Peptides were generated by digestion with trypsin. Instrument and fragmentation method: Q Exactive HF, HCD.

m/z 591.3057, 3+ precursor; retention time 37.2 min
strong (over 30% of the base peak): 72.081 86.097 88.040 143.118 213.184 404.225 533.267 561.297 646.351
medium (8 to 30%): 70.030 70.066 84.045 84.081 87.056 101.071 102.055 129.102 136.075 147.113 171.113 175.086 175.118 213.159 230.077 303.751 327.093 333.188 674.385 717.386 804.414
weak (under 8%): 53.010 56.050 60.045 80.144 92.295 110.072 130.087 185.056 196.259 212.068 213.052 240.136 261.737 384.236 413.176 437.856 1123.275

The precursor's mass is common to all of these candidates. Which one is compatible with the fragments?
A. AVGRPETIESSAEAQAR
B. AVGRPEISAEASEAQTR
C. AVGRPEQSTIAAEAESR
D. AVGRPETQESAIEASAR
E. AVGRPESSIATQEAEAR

Answer: D

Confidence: 0.99
Peak identities: imm. S (60.045); imm. P (70.066); imm. V (72.081); imm. E-H2O (84.045); imm. L/I (86.097); imm. Q (101.071); imm. E (102.055); a2 (143.118); b2 (171.113); y1 (175.118); y3 (333.188); b4 (384.236); y4 (404.225); y5 (533.267); y6 (646.351); y7 (717.386); y8 (804.414)